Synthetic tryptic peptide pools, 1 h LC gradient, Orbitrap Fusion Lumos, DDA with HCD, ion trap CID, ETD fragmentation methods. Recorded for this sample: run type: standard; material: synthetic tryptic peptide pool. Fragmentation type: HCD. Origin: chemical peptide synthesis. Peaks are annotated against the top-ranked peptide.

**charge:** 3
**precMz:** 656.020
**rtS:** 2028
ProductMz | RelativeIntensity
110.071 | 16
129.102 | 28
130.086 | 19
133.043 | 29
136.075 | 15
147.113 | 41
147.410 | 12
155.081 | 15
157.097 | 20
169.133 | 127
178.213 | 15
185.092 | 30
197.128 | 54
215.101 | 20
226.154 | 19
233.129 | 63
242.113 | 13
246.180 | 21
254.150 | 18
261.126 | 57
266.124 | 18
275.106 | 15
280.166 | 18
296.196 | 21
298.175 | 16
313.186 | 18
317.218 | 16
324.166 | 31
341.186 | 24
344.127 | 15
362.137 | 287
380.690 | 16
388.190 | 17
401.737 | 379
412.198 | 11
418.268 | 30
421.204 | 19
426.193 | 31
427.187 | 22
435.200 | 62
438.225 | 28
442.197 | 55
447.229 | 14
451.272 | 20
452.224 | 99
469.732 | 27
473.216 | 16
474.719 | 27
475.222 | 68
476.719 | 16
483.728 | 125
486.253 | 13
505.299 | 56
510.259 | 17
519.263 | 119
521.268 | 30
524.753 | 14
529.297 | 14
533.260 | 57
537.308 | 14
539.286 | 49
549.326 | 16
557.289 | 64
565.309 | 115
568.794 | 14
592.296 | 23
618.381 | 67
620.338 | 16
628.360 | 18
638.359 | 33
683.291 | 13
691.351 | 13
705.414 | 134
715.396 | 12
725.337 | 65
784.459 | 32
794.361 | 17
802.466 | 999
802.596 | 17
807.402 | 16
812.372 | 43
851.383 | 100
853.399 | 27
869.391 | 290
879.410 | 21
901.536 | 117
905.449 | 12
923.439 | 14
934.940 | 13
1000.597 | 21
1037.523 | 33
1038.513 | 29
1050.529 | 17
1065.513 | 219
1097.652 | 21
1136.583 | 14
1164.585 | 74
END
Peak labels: 147.113 -> y1, 246.180 -> y2, 317.218 -> y3, 418.268 -> y4, 505.299 -> y5, 618.381 -> y6, 705.414 -> y7, 802.466 -> y8, 401.737 -> y8^2, 901.536 -> y9, 451.272 -> y9^2, 1000.597 -> y10, 1097.652 -> y11, 549.326 -> y11^2, 324.166 -> b3, 452.224 -> b4, 565.309 -> b5, 725.337 -> b6, 812.372 -> b7, 869.391 -> b8, 435.200 -> b8^2, 483.728 -> b9^2, 1065.513 -> b10, 533.260 -> b10^2, 1164.585 -> b11, 129.102 -> y1-H2O, 130.086 -> y1-NH3, 784.459 -> y8-H2O, 794.361 -> b7-H2O, 851.383 -> b8-H2O, 426.193 -> b8-H2O^2, 474.719 -> b9-H2O^2, 524.753 -> b10-NH3^2, 537.308 -> a5, 1037.523 -> a10, 1136.583 -> a11, 155.081 -> int(GP), 157.097 -> int(PS-CO), 169.133 -> int(PV-CO), 185.092 -> int(PS), 197.128 -> int(PV), 242.113 -> int(SGP), 254.150 -> int(GPV), 266.124 -> int(HQ), 280.166 -> int(PSL-H2O), 296.196 -> int(PVV), 298.175 -> int(PSL), 341.186 -> int(SGPV), 486.253 -> int(PSLST), 557.289 -> int(PSLSTA), 110.071 -> imm H, 133.043 -> imm C(cam), 1038.513 -> a10 13C
Rank 1: SVHQIC[Carbamidomethyl]SGPVVPSLSTAVK, high, 99%
Mods: carbamidomethylation on C6
Elemental formula: C85H144N24O27S
Theoretical neutral mass: 1965.0353 Da
Intensity explained: 75%
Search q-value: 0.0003
Order taken from the database: S1-H3